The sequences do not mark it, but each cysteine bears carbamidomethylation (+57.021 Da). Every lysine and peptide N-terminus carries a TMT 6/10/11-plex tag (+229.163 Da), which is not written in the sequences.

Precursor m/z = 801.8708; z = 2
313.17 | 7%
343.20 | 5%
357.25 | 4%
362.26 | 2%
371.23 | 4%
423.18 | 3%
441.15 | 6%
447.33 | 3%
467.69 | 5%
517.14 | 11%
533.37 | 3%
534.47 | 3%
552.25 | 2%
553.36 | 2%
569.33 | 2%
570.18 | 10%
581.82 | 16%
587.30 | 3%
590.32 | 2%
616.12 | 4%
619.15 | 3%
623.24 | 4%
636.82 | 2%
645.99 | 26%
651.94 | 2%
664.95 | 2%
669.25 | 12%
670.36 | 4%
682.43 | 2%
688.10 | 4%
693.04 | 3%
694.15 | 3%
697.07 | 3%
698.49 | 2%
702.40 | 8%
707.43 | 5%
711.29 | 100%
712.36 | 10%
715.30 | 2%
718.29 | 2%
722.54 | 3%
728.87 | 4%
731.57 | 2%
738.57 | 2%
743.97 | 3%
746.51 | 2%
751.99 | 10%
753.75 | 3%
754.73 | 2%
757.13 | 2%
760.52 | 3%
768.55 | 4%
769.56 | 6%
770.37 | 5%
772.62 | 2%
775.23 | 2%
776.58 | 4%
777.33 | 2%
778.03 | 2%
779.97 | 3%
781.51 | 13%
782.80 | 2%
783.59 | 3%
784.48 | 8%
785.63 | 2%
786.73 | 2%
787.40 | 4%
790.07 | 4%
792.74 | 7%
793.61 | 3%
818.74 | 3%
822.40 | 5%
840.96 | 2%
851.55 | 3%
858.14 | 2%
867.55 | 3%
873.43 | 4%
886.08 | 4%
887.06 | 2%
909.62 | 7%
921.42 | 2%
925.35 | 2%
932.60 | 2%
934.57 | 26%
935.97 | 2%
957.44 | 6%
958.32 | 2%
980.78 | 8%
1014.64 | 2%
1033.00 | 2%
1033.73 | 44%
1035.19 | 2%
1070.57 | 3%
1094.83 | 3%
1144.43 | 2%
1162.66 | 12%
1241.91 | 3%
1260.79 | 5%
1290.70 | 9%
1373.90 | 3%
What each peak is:
y2+	313.17
y3+	441.15
y4+	570.18
y5+	669.25
y8+	957.44
y9+	1070.57
b3+	533.37
b7+	934.57
b8+	1033.73
b9+	1162.66
b10+	1290.70
y3-H2O+	423.18
y4-H2O+	552.25
y5+ isotope	670.36
y8+ isotope	958.32
Best candidate: DTSLCGAVEQMY 0.99
Molecular formula: C64[13C]4H108N15[15N]O24S2; Calculated monoisotopic mass: 1601.7268 Da; Share of listed intensity explained: 25%; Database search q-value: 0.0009; Species: Paratrimastix pyriformis; Observed mass: 1601.727 Da; Order taken from the database: D1-S3, C5-A7, M11-Y12

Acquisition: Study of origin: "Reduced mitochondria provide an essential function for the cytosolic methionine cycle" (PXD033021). In terms of species, the sample is from Paratrimastix pyriformis. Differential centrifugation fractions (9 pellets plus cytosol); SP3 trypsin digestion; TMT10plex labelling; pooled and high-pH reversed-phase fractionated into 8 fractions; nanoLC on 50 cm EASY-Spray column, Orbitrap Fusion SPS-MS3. Conditions of this sample: material: cells; tmt channels: differential centrifugation subcellular fractions (LOPIT). The enzyme used for digestion was trypsin. The mass spectrometer used was Orbitrap Fusion, with CID as the fragmentation method. Low-resolution MS/MS; allow 0.5 m/z on fragment masses.